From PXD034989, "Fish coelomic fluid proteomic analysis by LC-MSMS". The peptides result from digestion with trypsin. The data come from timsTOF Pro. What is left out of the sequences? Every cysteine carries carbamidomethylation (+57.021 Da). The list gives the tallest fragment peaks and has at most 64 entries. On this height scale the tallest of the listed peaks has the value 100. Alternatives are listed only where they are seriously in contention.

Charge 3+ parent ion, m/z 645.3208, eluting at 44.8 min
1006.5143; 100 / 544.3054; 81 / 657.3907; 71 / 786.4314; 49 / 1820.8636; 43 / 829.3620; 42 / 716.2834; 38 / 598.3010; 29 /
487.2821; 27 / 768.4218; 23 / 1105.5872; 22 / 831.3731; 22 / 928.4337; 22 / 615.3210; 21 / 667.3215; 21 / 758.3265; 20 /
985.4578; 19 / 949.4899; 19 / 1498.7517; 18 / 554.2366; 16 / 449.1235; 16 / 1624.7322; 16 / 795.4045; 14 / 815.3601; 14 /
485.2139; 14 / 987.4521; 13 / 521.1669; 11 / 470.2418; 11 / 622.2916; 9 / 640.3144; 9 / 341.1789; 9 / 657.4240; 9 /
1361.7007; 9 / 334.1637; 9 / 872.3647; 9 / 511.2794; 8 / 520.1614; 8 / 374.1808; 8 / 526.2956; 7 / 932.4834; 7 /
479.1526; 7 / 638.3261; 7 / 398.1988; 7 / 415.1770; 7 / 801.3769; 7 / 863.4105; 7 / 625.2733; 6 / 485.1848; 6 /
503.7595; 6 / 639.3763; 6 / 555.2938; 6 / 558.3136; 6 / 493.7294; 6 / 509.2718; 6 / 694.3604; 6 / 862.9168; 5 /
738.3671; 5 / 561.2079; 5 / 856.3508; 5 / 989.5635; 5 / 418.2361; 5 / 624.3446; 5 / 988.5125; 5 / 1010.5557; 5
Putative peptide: IPVCQCAVGYELGPDKK [0.99]
PTMs: only the fixed ones; Theoretical neutral mass: 1932.9438 Da; Backbone bonds with an ion: 12 of 16; Precursor neutral mass: 1932.941 Da
Interpreted peaks:
y4 487.2821
y5 544.3054
y6 657.3907
y7 786.4314
y8 949.4899
y9 1006.5143
y9²⁺ 503.7595
y10 1105.5872
y14 1624.7322
y16 1820.8636
b4 470.2418
b5 598.3010
b6 758.3265
b7 829.3620
b8 928.4337
b9 985.4578
y5-H2O 526.2956
y6-H2O 639.3763
y7-H2O 768.4218
y8-NH3 932.4834
y9-H2O 988.5125
int. PDK 341.1789
int. GPDK 398.1988
int. CQC 449.1235
int. PVCQ 485.2139
int. CQCA 520.1614
int. PVCQCA 716.2834